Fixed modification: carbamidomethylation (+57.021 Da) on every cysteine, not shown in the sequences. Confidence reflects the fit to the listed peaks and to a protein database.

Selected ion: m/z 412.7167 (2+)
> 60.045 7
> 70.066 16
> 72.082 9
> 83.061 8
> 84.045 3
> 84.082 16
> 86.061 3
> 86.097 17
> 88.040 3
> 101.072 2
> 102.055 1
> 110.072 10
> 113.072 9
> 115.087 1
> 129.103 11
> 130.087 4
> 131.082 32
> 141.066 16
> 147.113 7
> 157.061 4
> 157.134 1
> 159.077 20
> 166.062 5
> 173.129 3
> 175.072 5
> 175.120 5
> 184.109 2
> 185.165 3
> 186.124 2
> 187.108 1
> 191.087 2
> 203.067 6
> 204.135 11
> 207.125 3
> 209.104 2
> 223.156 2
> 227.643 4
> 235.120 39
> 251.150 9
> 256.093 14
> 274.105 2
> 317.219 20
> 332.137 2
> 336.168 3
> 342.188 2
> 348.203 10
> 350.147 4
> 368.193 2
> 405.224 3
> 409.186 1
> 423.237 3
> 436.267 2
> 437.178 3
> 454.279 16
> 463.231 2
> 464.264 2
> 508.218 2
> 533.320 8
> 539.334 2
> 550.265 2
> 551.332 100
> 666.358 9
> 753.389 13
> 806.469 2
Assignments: 551.332 y5+ | 235.120 PH internal | 131.082 a2+ | 159.077 b2+ | 317.219 y3+ | 86.097 imm. L/I | 70.066 imm. P | 141.066 b2-H2O+ | 454.279 y4+ | 84.082 imm. K-NH3 | 256.093 b3-H2O+ | 753.389 y7+ | 204.135 y2+ | 129.103 y1-H2O+ | 110.072 imm. H | 348.203 PHL internal | 666.358 y6+ | 251.150 HL internal | 60.045 imm. S | 147.113 y1+ | 203.067 SD internal | 175.072 SD-CO internal | 130.087 y1-NH3+ | 350.147 DPH internal | 227.643 y4++ | 437.178 SDPH internal | 207.125 PH-CO internal | 405.224 PHLG internal | 88.040 imm. D | 223.156 HL-CO internal | 186.124 y2-H2O+ | 436.267 y4-H2O+ | 368.193 y7-H2O++ | 274.105 b3+ | 463.231 DPHL internal | 508.218 b5+ | 187.108 y2-NH3+
Putative peptide: ASDPHLGK
Reliability: almost certain
Modified residues: none
Chemical formula: C35H57N11O12
Calculated monoisotopic mass: 823.4188 Da
Bond coverage: 7 of 7
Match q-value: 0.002
Protein: Elongation factor G (fusA1, A0ABY3Z3I9)
Location: 330-337
Protein's organism: Streptomyces rimosus
Measured neutral mass: 823.419 Da
Residues the ladder does not order: none

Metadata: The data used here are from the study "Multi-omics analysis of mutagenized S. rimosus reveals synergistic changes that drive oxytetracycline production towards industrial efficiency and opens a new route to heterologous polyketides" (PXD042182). The biological source of the sample is Streptomyces rimosus subsp. rimosus. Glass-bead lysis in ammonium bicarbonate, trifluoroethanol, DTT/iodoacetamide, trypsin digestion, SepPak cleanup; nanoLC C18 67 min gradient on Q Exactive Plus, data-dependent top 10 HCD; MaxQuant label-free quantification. Experimental condition: material: cells. Proteins were digested with trypsin. Fragment peaks have been charge-reduced to 1+ wherever their charge could be determined.